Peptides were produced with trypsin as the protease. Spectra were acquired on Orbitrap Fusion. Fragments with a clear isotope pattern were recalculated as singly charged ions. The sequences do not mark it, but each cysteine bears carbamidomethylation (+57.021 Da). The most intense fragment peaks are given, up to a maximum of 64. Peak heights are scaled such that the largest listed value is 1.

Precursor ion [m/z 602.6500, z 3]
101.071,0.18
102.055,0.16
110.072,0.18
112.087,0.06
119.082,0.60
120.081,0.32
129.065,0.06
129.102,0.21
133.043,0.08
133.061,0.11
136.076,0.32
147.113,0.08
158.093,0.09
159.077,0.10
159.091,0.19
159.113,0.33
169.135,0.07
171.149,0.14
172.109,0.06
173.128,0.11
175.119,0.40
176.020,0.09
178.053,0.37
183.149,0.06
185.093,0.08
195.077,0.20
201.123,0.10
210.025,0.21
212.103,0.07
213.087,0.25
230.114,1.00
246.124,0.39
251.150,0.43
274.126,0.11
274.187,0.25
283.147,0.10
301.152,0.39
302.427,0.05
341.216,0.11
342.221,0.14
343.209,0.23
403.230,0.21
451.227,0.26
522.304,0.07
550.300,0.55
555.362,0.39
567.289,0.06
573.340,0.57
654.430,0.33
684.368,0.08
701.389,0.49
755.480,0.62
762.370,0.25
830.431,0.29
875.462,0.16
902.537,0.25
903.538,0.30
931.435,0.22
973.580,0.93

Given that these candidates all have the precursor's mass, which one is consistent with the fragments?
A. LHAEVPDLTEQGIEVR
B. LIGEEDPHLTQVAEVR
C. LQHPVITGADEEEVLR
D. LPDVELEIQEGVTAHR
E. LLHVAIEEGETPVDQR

Chosen: A (LHAEVPDLTEQGIEVR). The b and y ion matches total 11 for A, 5 for B, 1 for C, 1 for D and 2 for E.

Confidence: firm, 99%
Fragment annotation:
101.07  immonium Q
102.06  immonium E
110.07  immonium H
112.09  immonium R-NH3
158.09  y1-NH3
175.12  y1
251.15  b2
274.19  y2
403.23  y3
451.23  b4
522.30  a5
550.30  b5
573.34  y5
684.37  y6-NH3
701.39  y6
762.37  b7
830.43  y7
875.46  b8